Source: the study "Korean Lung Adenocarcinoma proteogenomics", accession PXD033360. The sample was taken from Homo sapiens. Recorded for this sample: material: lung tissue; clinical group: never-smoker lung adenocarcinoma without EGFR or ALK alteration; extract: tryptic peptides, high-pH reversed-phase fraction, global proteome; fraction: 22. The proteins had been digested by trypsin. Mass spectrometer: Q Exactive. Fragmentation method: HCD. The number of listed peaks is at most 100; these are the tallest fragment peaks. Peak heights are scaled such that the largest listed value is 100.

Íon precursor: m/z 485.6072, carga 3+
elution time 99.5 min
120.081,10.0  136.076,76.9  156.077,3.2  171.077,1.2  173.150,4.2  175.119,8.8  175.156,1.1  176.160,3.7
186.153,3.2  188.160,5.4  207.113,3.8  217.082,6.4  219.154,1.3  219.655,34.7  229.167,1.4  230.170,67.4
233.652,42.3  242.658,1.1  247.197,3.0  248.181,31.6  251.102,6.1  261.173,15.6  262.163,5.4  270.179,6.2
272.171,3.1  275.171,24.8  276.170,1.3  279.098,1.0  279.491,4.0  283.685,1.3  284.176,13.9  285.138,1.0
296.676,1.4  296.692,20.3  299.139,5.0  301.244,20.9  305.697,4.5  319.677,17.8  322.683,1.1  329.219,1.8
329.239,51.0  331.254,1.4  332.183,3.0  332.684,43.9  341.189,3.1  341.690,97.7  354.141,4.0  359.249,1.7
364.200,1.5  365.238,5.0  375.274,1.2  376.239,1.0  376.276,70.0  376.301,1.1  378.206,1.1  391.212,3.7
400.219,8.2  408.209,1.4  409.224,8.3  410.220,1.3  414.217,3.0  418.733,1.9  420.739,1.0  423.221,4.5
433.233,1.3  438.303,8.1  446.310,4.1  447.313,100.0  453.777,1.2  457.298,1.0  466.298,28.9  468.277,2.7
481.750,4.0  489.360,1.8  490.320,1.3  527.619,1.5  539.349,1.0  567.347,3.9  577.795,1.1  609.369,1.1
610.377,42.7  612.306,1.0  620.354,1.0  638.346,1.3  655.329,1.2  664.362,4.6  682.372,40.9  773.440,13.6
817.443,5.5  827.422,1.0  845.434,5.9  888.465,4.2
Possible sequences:
* (tmt)-VHTDYYAK(tmt) - 99%
Modified residues: a TMT 6/10/11-plex tag on the N-terminus and a TMT 6/10/11-plex tag on K8
Theoretical neutral mass: 1453.7971 Da
Precursor mass error: +1.8 ppm
Explained intensity: 74%
Bonds covered: 7 of 7
Measured neutral mass: 1453.800 Da
Order taken from the database: none
Peak identities:
136.076: imm Y
217.082: internal-TD
230.170: tag ion
233.652: b2 2+
251.102: internal-DY-CO
275.171: b3-H2O 2+
279.098: internal-DY
284.176: b3 2+
301.244: a1
329.239: b1
332.684: b4-H2O 2+
341.690: b4 2+
354.141: internal-HTD
359.249: y1-NH3
376.276: y1
414.217: b5-H2O 2+
423.221: b5 2+
438.303: a2
447.313: y2
466.298: b2
539.349: a3
567.347: b3
610.377: y3
664.362: b4-H2O
682.372: b4
773.440: y4
817.443: a5
827.422: b5-H2O
845.434: b5
888.465: y5